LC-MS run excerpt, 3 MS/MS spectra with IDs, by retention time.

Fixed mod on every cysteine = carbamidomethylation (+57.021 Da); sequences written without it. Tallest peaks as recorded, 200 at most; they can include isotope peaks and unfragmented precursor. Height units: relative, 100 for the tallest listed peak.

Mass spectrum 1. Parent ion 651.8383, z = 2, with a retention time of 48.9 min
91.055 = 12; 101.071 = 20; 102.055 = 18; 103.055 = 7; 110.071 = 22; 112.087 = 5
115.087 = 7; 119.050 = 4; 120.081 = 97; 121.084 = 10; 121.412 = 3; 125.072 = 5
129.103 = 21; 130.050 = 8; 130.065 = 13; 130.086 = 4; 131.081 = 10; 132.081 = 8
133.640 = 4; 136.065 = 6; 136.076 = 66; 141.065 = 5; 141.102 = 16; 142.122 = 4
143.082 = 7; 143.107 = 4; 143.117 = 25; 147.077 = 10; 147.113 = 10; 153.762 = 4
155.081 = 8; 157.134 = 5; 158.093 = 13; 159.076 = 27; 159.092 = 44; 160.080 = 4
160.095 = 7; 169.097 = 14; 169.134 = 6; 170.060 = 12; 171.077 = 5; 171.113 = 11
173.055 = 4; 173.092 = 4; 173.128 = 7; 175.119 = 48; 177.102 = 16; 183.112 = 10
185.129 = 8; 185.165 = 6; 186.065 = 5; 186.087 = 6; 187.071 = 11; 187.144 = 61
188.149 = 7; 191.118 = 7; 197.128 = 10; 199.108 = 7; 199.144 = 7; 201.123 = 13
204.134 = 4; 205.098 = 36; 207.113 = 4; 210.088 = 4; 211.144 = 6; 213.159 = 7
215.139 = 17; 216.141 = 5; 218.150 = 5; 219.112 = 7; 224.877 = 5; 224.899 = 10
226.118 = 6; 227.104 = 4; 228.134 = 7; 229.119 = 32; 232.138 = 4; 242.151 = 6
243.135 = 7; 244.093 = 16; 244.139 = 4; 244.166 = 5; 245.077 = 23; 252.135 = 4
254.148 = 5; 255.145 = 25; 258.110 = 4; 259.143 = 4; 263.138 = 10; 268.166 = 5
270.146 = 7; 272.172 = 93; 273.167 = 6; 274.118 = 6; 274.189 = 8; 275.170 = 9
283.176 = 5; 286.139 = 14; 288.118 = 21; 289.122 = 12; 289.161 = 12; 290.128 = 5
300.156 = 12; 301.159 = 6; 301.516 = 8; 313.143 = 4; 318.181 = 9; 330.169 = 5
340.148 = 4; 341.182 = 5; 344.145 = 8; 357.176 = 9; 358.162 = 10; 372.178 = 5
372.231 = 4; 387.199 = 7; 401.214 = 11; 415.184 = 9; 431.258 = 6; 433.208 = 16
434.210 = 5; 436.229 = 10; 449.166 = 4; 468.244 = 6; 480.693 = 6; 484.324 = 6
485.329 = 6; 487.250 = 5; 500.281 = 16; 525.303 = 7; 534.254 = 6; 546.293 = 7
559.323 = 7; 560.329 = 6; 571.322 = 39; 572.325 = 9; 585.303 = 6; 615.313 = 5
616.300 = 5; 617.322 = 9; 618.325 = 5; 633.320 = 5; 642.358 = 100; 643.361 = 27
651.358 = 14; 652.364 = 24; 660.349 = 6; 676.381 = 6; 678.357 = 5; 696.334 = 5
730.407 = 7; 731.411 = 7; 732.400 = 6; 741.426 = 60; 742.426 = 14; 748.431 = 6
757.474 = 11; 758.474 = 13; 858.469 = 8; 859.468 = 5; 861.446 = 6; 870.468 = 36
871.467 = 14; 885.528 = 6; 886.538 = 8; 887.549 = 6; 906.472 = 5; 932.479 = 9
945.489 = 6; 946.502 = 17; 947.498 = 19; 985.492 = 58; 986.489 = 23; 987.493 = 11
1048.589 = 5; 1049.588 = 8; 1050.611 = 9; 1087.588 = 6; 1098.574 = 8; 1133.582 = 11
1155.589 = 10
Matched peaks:
m/z 102.055: E immonium
m/z 112.087: R-17 immonium
m/z 115.087: internal AA-28
m/z 120.081: F immonium
m/z 121.084: F immonium iso1
m/z 143.082: internal AA
m/z 143.117: internal GL-28
m/z 158.093: y1-17
m/z 171.113: internal GL
m/z 175.119: y1
m/z 177.102: a2
m/z 199.108: internal EP-28
m/z 201.123: internal LD-28
m/z 205.098: b2
m/z 227.104: internal EP
m/z 229.119: internal LD
m/z 242.151: internal VAA
m/z 245.077: internal DE
m/z 255.145: y2-17
m/z 272.172: y2
m/z 286.139: internal GLD
m/z 300.156: internal EVA
m/z 301.159: internal EVA iso1
m/z 318.181: b3
m/z 340.148: internal LDE-18
m/z 344.145: internal DEV
m/z 358.162: internal LDE
m/z 401.214: y3
m/z 415.184: internal GLDE
m/z 433.208: b4
m/z 434.210: b4 iso1
m/z 500.281: y4
m/z 571.322: y5
m/z 572.325: y5 iso1
m/z 642.358: y6
m/z 643.361: y6 iso1
m/z 741.426: y7
m/z 742.426: y7 iso1
m/z 870.468: y8
m/z 871.467: y8 iso1
m/z 985.492: y9
m/z 986.489: y9 iso1
m/z 987.493: y9 iso2
m/z 1098.574: y10
Peptide candidates:
* FGLDEVAAVEPR [99%]
PTMs: none
Elemental formula: C58H91N15O19
Calculated mass: 1301.6616 Da
Error: +0.4 ppm
Cleavages seen: 10 of 11
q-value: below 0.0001
Likely interfering peptide: TIDQLLADGVAGK, charge 2, m/z 650.86; its peaks: y1 147.113, y2 204.134, b2 215.139, y3 275.170, y5 431.258, y7 617.322, y8 730.407

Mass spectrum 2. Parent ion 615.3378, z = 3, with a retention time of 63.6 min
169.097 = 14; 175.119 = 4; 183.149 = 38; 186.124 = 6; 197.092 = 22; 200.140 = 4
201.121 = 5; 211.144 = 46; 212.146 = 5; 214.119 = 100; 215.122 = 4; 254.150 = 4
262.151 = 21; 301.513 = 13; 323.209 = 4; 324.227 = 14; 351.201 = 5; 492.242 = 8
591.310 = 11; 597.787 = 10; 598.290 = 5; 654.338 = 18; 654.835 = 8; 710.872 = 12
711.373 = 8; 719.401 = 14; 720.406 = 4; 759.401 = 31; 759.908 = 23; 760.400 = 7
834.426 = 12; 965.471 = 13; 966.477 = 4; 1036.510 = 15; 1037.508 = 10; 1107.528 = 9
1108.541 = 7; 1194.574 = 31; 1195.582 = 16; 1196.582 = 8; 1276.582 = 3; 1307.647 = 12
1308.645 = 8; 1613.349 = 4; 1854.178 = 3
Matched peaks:
m/z 175.119: y1
m/z 183.149: internal IP-28
m/z 186.124: a2
m/z 197.092: b2-17
m/z 201.121: internal LS
m/z 211.144: internal IP
m/z 212.146: internal IP iso1
m/z 214.119: b2
m/z 215.122: b2 iso1
m/z 262.151: y2
m/z 324.227: internal IPL
m/z 351.201: y6-18(2+)
m/z 492.242: y4
m/z 591.310: y5
m/z 597.787: y11(2+)
m/z 598.290: y11(2+) iso1
m/z 654.338: y12(2+)
m/z 654.835: y12(2+) iso1
m/z 710.872: y13(2+)
m/z 711.373: y13(2+) iso1
m/z 719.401: y6
m/z 720.406: y6 iso1
m/z 759.401: y14(2+)
m/z 759.908: y14(2+) iso1
m/z 834.426: y7
m/z 965.471: y8
m/z 966.477: y8 iso1
m/z 1036.510: y9
m/z 1037.508: y9 iso1
m/z 1107.528: y10
m/z 1108.541: y10 iso1
m/z 1194.574: y11
m/z 1195.582: y11 iso1
m/z 1196.582: y11 iso2
m/z 1307.647: y12
m/z 1308.645: y12 iso1
Peptide candidates:
* VNIPLLSAAMDKVTESR [99%]
PTMs: none
Elemental formula: C79H138N22O26S
Calculated mass: 1842.9873 Da
Error: +2.3 ppm
Cleavages seen: 14 of 16
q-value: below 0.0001

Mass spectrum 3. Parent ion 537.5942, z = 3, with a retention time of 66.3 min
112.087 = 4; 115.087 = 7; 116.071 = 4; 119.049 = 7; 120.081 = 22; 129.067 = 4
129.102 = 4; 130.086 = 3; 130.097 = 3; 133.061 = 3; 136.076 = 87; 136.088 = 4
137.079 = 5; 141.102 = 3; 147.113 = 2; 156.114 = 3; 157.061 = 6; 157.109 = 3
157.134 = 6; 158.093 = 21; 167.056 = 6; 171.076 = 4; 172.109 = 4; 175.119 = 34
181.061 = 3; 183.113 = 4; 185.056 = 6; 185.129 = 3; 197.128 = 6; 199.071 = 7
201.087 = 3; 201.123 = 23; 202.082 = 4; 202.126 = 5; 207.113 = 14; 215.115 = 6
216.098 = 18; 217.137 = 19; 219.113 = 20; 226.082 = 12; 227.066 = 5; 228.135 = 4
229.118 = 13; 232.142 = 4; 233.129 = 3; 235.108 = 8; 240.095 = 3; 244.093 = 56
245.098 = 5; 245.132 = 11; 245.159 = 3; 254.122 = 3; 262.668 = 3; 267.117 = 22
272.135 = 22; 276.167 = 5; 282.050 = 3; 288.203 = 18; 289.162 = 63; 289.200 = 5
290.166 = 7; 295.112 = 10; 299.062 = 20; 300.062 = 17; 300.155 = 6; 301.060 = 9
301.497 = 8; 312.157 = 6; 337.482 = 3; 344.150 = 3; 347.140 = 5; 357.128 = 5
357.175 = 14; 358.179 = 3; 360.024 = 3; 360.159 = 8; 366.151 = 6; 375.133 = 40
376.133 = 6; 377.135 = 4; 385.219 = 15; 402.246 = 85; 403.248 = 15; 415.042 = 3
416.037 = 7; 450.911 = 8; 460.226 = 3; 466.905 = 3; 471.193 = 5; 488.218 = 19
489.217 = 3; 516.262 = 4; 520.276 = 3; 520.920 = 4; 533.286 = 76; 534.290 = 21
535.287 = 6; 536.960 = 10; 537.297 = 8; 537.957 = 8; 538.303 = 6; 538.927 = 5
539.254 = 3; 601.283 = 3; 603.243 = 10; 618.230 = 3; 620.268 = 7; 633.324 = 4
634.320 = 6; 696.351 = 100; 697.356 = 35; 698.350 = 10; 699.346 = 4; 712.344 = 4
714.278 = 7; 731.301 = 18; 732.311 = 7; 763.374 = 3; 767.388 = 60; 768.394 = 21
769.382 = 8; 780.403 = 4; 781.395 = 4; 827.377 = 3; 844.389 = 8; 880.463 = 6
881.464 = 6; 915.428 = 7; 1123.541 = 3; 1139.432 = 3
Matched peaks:
m/z 112.087: R-17 immonium
m/z 136.076: Y immonium
m/z 137.079: Y immonium iso1
m/z 157.109: y1-18
m/z 157.134: internal LA-28
m/z 158.093: y1-17
m/z 175.119: y1
m/z 185.129: internal LA
m/z 201.123: internal LD-28
m/z 202.126: internal LD-28 iso1
m/z 207.113: internal AY-28
m/z 215.115: y2-17
m/z 216.098: a2
m/z 217.137: internal ML-28
m/z 226.082: b2-18
m/z 227.066: b2-17
m/z 228.135: internal LGG
m/z 229.118: internal LD
m/z 232.142: y2
m/z 235.108: internal AY
m/z 244.093: b2
m/z 245.098: b2 iso1
m/z 245.132: internal ML
m/z 267.117: internal YM-28
m/z 272.135: y3-17
m/z 289.162: y3
m/z 290.166: y3 iso1
m/z 295.112: internal YM
m/z 347.140: a3
m/z 357.175: internal LDQ
m/z 358.179: internal LDQ iso1
m/z 360.159: internal MLD
m/z 366.151: internal AYM
m/z 375.133: b3
m/z 376.133: b3 iso1
m/z 385.219: y4-17
m/z 402.246: y4
m/z 403.248: y4 iso1
m/z 460.226: a4
m/z 471.193: b4-17
m/z 488.218: b4
m/z 489.217: b4 iso1
m/z 516.262: y5-17
m/z 533.286: y5
m/z 534.290: y5 iso1
m/z 603.243: b5
m/z 696.351: y6
m/z 697.356: y6 iso1
m/z 714.278: b6-17
m/z 731.301: b6
m/z 732.311: b6 iso1
m/z 767.388: y7
m/z 768.394: y7 iso1
m/z 844.389: b7
m/z 915.428: b8
Peptide candidates:
* NEMLDQLAYMLGGR [99%]
PTMs: none
Elemental formula: C68H111N19O22S2
Calculated mass: 1609.7592 Da
Error: +0.9 ppm
Cleavages seen: 12 of 13
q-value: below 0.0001

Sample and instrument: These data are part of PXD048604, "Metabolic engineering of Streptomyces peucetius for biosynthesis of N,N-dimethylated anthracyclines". The biological material was derived from Streptomyces peucetius subsp. caesius. Proteolysis was carried out with trypsin. Instrument: Q Exactive HF (fragmentation by HCD).